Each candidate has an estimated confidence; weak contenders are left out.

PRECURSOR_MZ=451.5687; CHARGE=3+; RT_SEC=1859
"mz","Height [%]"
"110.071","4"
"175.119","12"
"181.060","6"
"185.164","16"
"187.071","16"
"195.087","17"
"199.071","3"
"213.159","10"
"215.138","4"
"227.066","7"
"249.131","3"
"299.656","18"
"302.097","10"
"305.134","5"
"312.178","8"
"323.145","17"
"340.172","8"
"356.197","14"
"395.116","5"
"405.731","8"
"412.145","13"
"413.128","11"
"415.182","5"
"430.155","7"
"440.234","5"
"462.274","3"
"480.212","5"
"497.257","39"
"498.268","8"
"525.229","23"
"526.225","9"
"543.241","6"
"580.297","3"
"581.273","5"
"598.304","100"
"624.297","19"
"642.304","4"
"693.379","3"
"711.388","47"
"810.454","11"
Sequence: QDGEIVITGQHR (confident)
Mods: none; Molecular formula: C56H93N19O20; Calculated mass: 1351.6844 Da; Precursor error: -0.1 ppm; Share of listed intensity explained: 87%; Source protein: Activating signal cointegrator 1 complex subunit 1 (ASCC1, Q8N9N2); Protein's organism: Homo sapiens; Precursor neutral mass: 1351.684 Da; Order not fixed by the main ion series: Q1-E4
Fragment ions: imm(H) at 110.071 | y1 at 175.119 | internal-IV-CO at 185.164 | internal-GE at 187.071 | internal-IV at 213.159 | internal-IT at 215.138 | b2-NH3 at 227.066 | y4^2 at 249.131 | y5^2 at 299.656 | internal-DGE at 302.097 | y2 at 312.178 | internal-GQH at 323.145 | y6^2 at 356.197 | y7^2 at 405.731 | b4-H2O at 412.145 | b4-NH3 at 413.128 | internal-DGEI at 415.182 | b4 at 430.155 | y3 at 440.234 | y8^2 at 462.274 | y4 at 497.257 | b5-H2O at 525.229 | b5 at 543.241 | y5-H2O at 580.297 | y5-NH3 at 581.273 | y5 at 598.304 | b6-H2O at 624.297 | b6 at 642.304 | y6-H2O at 693.379 | y6 at 711.388 | y7 at 810.454

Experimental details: Sample: Homo sapiens. Ion dissociation was performed by HCD.